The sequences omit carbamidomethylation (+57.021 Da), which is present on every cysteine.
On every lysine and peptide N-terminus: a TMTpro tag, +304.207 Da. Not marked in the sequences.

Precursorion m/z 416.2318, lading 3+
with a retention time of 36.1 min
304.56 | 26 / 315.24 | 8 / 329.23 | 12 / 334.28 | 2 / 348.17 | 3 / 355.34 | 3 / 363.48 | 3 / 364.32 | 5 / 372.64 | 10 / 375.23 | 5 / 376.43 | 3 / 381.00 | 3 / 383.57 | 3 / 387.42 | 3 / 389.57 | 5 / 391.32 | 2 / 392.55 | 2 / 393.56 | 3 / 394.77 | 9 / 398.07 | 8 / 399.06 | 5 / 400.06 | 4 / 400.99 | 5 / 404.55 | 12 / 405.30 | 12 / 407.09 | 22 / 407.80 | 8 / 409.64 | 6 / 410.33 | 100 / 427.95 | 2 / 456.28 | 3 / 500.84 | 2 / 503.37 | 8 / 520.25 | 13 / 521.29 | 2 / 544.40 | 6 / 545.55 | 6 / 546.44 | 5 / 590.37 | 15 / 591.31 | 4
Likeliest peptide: SAGHSQISR
Confidence in the match: 0.98
Other possibilities: none in contention
Modifications: only the fixed ones
Monoisotopic mass: 1245.6750 Da
Precursor mass error: -1.2 ppm
Matched intensity: 48%
Bonds covered: 4 of 8
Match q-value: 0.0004
Protein: Intermembrane lipid transfer protein VPS13A (VPS13A, Q96RL7)
Species: Homo sapiens
Observed mass: 1245.674 Da
Residues the ladder does not order: S1-G3, I7-R9
What each peak is: b4++ = 329.23, b5++ = 372.64, y3+ = 375.23, parent-H2O+++ = 410.33, y4+ = 503.37, b3+ = 520.25, b3+ isotope = 521.29, y5+ = 590.37, y5+ isotope = 591.31

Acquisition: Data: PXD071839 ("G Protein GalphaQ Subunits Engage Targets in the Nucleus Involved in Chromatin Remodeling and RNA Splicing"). Material from Homo sapiens was analysed. Conditions of this sample: strain: HEK293A; material: cells; extract: streptavidin pulldown of biotinylated proteins; multiplexed conditions: Galphaq(Q209L)-TurboID, Galphaq(wild type)-TurboID, TurboID-CaaX control. Digestion: trypsin. Setup: Orbitrap Fusion, CID. The fragment scans are low resolution (about ±0.5 m/z).